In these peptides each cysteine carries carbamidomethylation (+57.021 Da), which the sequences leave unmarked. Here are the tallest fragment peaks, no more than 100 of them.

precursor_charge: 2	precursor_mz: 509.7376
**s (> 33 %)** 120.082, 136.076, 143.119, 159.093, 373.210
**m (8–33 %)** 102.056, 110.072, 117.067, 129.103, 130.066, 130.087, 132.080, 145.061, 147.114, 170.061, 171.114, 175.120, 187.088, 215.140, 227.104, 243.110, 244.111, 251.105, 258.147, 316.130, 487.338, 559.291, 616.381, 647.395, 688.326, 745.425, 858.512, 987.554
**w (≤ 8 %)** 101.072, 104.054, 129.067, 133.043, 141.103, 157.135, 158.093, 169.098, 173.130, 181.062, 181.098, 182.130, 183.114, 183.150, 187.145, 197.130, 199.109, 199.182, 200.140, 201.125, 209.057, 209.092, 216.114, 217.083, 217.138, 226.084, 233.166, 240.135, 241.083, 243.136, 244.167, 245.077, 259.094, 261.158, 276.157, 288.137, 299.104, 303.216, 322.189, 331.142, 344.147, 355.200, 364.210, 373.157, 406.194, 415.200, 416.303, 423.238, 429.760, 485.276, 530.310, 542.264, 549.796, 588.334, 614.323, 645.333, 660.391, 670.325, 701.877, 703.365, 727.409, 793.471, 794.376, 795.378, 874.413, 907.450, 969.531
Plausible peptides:
1. SGWEWPEK: secure
Mass error: +5.0 ppm | Intensity explained: 33% | Backbone bonds with an ion: 6 of 7 | Taxon: Candida albicans | Measured neutral mass: 1017.461 Da | Residues the ladder does not order: S1-G2
Fragment annotation:
* 147.114 = y1
* 276.157 = y2
* 373.210 = y3
* 559.291 = y4
* 874.413 = y6
* 145.061 = b2
* 331.142 = b3
* 129.103 = y1-H2O
* 130.087 = y1-NH3
* 258.147 = y2-H2O
* 355.200 = y3-H2O
* 542.264 = y4-NH3
* 670.325 = y5-H2O
* 117.067 = a2
* 102.056 = imm(E)
* 159.093 = imm(W)

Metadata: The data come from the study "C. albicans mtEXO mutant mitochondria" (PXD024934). The sample analysed here came from Candida albicans. The proteins had been digested by trypsin. Mass spectrometer: LTQ Orbitrap Elite. Fragmentation method: HCD.